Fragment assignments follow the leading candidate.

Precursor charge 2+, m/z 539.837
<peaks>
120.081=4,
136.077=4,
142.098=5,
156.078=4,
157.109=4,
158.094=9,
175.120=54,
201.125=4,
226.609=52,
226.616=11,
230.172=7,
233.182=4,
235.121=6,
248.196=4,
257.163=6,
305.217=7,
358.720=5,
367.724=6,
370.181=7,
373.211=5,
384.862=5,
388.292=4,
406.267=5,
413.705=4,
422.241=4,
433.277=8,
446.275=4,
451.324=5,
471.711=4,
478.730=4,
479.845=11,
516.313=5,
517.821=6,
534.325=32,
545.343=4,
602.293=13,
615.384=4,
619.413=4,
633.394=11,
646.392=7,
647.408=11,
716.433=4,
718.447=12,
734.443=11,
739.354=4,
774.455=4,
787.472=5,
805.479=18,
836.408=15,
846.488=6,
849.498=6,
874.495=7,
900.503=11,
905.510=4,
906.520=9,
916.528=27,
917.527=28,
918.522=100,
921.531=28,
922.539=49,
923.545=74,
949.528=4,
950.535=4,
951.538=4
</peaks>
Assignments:
175.120: y1 +R
446.275: y4 +TAV
545.343: y5 +V
646.392: y6 +T
433.277: b1 +[TMTpro]-Q
534.325: b2 +T
633.394: b3 +V
734.443: b4 +T
805.479: b5 +A
157.109: y1-H2O
158.094: y1-NH3
257.163: y2-NH3
516.313: b2-H2O
615.384: b3-H2O
716.433: b4-H2O
787.472: b5-H2O
373.211: int TVTA
305.217: tag ion
Peptide candidates:
1. [TMTpro]-QTVTAVR	99%
Modifications: a TMTpro tag on the N-terminus; Calculated mass: 1077.6467 Da; Explained intensity: 25%; Bonds covered: 6 of 6; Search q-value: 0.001; Protein match: Regulator of G-protein signaling 9 (Rgs9, O54828); Residues: 217-223; Neutral mass: 1077.659 Da

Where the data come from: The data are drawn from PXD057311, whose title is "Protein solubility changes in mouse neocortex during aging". Sample from Mus musculus. Recorded for this sample: run type: fraction series; material: neocortex; fraction: basic pH fraction 54. Proteolytic enzyme: trypsin. The fragmentation method was HCD, and the measurements were made on Orbitrap Exploris 480.